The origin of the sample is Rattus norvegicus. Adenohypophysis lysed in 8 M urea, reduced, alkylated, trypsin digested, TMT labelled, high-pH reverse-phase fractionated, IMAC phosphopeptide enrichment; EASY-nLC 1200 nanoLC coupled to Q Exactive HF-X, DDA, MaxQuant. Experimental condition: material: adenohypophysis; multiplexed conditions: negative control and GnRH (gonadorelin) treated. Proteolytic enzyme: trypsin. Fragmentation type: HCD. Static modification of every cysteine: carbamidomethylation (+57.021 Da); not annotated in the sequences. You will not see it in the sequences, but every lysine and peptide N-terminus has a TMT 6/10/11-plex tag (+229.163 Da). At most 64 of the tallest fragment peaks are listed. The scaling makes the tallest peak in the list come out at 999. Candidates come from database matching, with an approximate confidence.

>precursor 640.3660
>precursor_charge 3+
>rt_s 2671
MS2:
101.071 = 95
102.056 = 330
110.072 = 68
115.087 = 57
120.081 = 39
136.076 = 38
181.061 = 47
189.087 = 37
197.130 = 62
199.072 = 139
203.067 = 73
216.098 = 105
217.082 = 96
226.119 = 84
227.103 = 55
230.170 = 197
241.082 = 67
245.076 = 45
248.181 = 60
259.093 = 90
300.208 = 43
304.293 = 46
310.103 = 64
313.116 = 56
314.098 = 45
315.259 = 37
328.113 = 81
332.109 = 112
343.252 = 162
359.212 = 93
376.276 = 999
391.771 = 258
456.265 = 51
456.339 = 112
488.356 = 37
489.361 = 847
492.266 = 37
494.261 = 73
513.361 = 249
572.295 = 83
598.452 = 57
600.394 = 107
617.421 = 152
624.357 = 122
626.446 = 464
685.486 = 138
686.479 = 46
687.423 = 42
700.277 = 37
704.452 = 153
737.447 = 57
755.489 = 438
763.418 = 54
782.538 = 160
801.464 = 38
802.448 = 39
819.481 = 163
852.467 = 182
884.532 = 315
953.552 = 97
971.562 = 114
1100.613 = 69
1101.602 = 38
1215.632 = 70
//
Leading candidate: IIGIEESEDSQLK
Posterior probability: 50%
Close rivals: ILGIEESEDSQLK 50%
What each peak is (top candidate):
101.071  Imm-Q
102.056  Imm-E
189.087  ES-CO internal
199.072  ES-H2O internal
203.067  DS internal
216.098  SQ internal
217.082  ES internal
230.170  tag ion
241.082  EE-H2O internal
245.076  ED internal
259.093  EE internal
314.098  SED-H2O internal
315.259  a1
332.109  SED internal
343.252  b1
376.276  y1
456.339  b2
489.361  y2
513.361  b3
598.452  a4
600.394  y3-NH3
617.421  y3
626.446  b4
687.423  y4-NH3
704.452  y4
755.489  b5
801.464  y5-H2O
802.448  y5-NH3
819.481  y5
884.532  b6
953.552  b7-H2O
971.562  b7
1100.613  b8
1215.632  b9
Apparently also in the isolation window: EPPALDPESQEEPQPPVLK, 4+, precursor 640.35. Ions: b2 456.265, b4 624.357, y4 685.486, y5 782.538, b6 852.467